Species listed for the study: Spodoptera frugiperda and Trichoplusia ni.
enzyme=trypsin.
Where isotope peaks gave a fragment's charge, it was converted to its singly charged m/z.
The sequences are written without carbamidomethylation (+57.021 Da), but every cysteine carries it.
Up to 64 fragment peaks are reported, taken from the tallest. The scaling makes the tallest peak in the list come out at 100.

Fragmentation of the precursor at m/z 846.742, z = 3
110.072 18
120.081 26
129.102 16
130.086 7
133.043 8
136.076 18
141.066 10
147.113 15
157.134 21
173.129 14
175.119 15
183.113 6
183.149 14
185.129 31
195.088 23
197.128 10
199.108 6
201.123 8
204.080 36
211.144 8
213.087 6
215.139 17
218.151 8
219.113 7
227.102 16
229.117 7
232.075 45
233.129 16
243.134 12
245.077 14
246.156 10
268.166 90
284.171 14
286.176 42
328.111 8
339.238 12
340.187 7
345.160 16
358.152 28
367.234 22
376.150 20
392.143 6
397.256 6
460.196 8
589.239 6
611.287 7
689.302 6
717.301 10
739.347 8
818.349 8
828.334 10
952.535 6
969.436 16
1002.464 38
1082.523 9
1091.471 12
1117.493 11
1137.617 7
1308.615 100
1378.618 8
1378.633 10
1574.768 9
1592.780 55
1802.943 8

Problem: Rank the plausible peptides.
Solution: CAIDEFPLPDDQGQWQQLLHK - 99%

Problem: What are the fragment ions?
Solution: H immonium at 110.072, F immonium at 120.081, y1-H2O at 129.102, y1-NH3 at 130.086, a1 at 133.043, y1 at 147.113, a2 at 204.080, b2 at 232.075, y2 at 284.171, b3 at 345.160, int. DEF at 392.143, y3 at 397.256, y7 at 952.535, y9 at 1137.617, y13-H2O at 1574.768, y13 at 1592.780

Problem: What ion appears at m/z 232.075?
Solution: The ion b2 accounts for m/z 232.075: the first 2 residues (CA), charge 1+.

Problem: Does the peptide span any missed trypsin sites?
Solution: It has none.

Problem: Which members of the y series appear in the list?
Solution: y1, y2, y3, y7, y9 and y13.